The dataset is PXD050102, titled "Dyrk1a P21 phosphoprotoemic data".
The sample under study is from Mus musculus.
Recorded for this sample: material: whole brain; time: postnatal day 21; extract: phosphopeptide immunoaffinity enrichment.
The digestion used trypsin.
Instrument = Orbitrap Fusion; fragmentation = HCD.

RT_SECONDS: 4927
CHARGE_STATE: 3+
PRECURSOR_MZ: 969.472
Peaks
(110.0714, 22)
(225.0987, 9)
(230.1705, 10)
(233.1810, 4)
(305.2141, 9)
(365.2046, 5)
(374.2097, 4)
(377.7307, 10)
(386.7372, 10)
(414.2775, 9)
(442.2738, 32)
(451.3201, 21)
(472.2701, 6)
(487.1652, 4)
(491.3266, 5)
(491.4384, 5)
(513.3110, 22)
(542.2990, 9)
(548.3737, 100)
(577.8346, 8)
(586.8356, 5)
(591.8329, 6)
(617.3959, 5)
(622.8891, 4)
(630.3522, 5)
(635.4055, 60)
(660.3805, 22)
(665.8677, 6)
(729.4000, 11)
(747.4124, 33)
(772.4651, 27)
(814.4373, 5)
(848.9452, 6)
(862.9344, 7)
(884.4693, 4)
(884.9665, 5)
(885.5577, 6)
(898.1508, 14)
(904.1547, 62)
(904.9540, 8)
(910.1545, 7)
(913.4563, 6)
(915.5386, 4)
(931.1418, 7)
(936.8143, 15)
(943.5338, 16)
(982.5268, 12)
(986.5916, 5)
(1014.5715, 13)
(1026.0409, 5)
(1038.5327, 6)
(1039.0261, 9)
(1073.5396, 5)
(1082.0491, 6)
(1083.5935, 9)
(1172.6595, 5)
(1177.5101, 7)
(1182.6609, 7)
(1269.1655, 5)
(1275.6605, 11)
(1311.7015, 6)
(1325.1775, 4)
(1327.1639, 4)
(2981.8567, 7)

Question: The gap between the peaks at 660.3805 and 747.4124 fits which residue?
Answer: The interval measures 87.0319 and matches serine (S), residue mass 87.0320.

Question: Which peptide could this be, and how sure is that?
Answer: [+304.2071]-HAFSPVAS[+79.9663]VES[+79.9663]ASGETLHSPK[+304.2071], 95%

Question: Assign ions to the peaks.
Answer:
548.37 → y2+
635.41 → y3+
747.41 → b4+
442.27 → b1+
772.47 → y4+
110.07 → imm. H
660.38 → b3+
513.31 → b2+
451.32 → y1+
943.53 → b6+
936.81 → precursor-H3PO4+++
1014.57 → b7+
729.40 → b4-H2O+
377.73 → y4-H2O++
386.74 → y4++
1083.59 → b8-H3PO4+
305.21 → whole tag
414.28 → a1+
542.30 → b8-H3PO4++
225.10 → int HS
577.83 → y8-H2O++
1182.66 → b9-H3PO4+
591.83 → b9-H3PO4++
1311.70 → b10-H3PO4+
665.87 → y10++
885.56 → y5+
472.27 → b6++
986.59 → y6+
617.40 → y3-H2O+
586.84 → y8++
365.20 → b4-H2O++
814.44 → y13-H3PO4++
1172.66 → y8+
630.35 → y9++
915.54 → a6+
374.21 → b4++

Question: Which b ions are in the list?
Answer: b1, b2, b3, b4, b6 and b7.

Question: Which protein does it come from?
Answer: Alpha-2-HS-glycoprotein (Ahsg, P29699), residues 302 to 322.